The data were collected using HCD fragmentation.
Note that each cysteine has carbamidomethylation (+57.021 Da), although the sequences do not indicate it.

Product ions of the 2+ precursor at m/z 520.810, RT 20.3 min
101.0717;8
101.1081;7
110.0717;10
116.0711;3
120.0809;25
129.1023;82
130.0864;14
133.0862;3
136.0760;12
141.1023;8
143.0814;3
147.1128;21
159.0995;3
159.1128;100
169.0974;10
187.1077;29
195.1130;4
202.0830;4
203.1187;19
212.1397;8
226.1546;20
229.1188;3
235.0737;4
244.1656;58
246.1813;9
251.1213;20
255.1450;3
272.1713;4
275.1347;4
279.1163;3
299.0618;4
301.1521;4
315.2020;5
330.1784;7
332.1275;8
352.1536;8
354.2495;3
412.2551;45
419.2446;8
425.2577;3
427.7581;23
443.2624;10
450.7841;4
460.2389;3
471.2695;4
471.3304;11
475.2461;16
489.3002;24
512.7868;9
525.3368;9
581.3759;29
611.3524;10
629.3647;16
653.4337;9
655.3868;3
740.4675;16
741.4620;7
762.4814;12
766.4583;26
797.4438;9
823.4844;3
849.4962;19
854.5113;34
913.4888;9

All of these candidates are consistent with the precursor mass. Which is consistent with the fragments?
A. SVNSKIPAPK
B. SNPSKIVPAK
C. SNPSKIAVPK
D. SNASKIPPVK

A

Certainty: 99%
Matched peaks: imm. K (101.1081) | y1-H2O (129.1023) | y1-NH3 (130.0864) | y1 (147.1128) | a2 (159.1128) | b2-H2O (169.0974) | b2 (187.1077) | internal NS (202.0830) | y2-H2O (226.1546) | y2 (244.1656) | b3 (301.1521) | y3 (315.2020) | internal NSK (330.1784) | y4 (412.2551) | y8-NH3 2+ (419.2446) | y8 2+ (427.7581) | internal NSKI (443.2624) | y5 (525.3368) | b6-H2O (611.3524) | b6 (629.3647) | y6 (653.4337) | y7 (740.4675) | b8 (797.4438) | y8 (854.5113)